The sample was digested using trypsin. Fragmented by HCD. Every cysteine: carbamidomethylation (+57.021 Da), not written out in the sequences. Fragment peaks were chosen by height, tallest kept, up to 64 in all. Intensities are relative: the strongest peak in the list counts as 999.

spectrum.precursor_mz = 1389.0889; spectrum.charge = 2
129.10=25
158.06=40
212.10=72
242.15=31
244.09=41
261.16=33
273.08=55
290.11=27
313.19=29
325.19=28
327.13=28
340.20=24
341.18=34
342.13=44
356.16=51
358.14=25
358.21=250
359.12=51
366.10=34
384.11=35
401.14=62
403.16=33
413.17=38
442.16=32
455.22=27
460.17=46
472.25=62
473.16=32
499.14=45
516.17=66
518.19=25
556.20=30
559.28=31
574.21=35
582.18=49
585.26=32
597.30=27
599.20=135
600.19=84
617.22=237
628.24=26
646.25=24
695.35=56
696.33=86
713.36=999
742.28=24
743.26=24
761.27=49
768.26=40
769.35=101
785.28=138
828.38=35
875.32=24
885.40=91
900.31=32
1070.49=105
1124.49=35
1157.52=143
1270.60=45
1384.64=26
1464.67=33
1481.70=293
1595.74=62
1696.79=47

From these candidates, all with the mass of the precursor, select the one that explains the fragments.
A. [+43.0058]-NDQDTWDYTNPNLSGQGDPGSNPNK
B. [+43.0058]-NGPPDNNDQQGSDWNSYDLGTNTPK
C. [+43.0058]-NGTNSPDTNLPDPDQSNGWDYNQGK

Answer A: [+43.0058]-NDQDTWDYTNPNLSGQGDPGSNPNK. Per candidate, the matched b and y ions number 19 for A, 2 for B and 1 for C.

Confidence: 99%
Peaks accounted for: 713.36 = y7; 1481.70 = y15; 358.21 = y3; 617.22 = b5; 1157.52 = y12; 785.28 = b6-H2O; 599.20 = b5-H2O; 1070.49 = y11; 885.40 = y9; 696.33 = y7-NH3; 600.19 = b5-NH3; 212.10 = int NP; 516.17 = b4; 472.25 = y4; 1595.74 = y16; 401.14 = b3; 695.35 = y7-H2O; 273.08 = b2; 359.12 = int DQD; 356.16 = int PGSN; 1696.79 = y17; 460.17 = int DQDT; 499.14 = b4-NH3; 1270.60 = y13; 244.09 = int DQ; 158.06 = b1; 828.38 = y8; 384.11 = b3-NH3; 341.18 = y3-NH3; 1464.67 = y15-NH3; 261.16 = y2; 403.16 = int DTW; 900.31 = b7-H2O; 559.28 = y5; 327.13 = int GDPG; 325.19 = int PNL; 597.30 = int PNLSGQ; 455.22 = y4-NH3; 1384.64 = y14; 129.10 = y1-H2O; 518.19 = int DTWD; 358.14 = int GQGD; 340.20 = y3-H2O